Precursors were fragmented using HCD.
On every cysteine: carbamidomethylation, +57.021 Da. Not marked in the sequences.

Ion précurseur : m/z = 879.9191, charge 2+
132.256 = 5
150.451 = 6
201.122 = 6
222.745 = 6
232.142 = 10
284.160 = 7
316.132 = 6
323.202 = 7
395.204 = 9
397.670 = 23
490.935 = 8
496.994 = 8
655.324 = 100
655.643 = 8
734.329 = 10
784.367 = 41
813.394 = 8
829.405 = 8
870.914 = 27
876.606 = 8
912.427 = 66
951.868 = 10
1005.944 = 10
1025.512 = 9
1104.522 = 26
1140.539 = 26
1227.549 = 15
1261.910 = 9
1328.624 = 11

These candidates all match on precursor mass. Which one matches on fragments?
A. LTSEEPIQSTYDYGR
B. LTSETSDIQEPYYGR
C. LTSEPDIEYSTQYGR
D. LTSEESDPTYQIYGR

Pick B, LTSETSDIQEPYYGR.

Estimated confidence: 99%
Annotation: 655.324 y5 | 912.427 y7 | 784.367 y6 | 870.914 p-H2O^2 | 1140.539 y9 | 1104.522 b10 | 1328.624 y11 | 232.142 y2 | 734.329 b7 | 395.204 y3 | 1025.512 y8 | 829.405 b8-H2O | 284.160 b3-H2O